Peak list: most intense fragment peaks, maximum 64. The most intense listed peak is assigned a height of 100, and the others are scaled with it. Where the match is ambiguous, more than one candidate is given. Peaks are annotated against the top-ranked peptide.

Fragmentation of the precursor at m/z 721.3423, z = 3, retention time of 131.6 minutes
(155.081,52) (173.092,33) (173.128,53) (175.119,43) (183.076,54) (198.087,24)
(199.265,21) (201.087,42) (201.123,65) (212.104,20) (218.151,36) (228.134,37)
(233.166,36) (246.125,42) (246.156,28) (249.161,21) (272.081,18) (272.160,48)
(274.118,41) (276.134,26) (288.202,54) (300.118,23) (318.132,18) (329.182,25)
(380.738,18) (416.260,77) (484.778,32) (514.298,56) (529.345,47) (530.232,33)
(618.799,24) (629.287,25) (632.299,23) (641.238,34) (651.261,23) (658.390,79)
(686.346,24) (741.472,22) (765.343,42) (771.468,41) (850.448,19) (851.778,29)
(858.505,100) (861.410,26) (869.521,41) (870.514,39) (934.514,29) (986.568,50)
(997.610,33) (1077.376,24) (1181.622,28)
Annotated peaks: 175.119 y1 | 246.156 y2 | 416.260 y4 | 529.345 y5 | 658.390 y6 | 771.468 y7 | 858.505 y8 | 986.568 y9 | 274.118 b2 | 1077.376 b8 | 484.778 y9-H2O^2+ | 246.125 a2 | 329.182 QSL internal
Interpretation: SWDDEWEEVQSLEIGIAR [0.90]
Modifications: none
Formula: C95H140N24O34
Monoisotopic mass: 2160.9964 Da
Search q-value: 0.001
Order not fixed by the main ion series: S1-W2, D3-E8, G15-I16

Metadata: Sample source (organism): Cricetulus griseus. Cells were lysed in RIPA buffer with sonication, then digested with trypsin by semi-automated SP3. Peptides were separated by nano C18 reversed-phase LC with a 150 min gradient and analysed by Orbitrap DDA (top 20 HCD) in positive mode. Enzyme: trypsin. Instrument = Orbitrap Eclipse; fragmentation = HCD.